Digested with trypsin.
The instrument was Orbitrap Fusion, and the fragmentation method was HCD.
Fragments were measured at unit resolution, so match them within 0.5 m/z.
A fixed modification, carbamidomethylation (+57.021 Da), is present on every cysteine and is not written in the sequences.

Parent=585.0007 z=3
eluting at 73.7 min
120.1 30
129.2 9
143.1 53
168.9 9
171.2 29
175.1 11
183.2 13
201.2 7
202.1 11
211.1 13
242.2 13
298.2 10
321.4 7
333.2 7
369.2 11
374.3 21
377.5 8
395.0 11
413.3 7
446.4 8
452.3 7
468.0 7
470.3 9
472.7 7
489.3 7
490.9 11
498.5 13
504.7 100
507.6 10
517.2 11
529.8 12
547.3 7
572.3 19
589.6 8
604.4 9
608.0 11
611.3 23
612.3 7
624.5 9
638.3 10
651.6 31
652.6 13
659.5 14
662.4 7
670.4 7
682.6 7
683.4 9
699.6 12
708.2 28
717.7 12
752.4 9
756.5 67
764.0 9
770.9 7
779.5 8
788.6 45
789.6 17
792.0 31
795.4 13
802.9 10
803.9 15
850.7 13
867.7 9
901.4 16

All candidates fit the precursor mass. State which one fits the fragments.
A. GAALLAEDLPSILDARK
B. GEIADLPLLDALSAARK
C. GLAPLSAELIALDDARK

Final answer: C, GLAPLSAELIALDDARK. How many b and y ions does each candidate match? 5 for A, 3 for B and 18 for C.

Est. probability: 99%
Fragment ions:
ion	m/z
y1-H2O	129.2
a2	143.1
b2	171.2
b3	242.2
y3	374.3
b5	452.3
y4	489.3
y14 3+	504.7
y10 2+	572.3
y5	604.4
y11 2+	608.0
y12 2+	651.6
y13 2+	708.2
y14 2+	756.5
y7	788.6
y7 13C	789.6
y15 2+	792.0
b16 2+	803.9
y8	901.4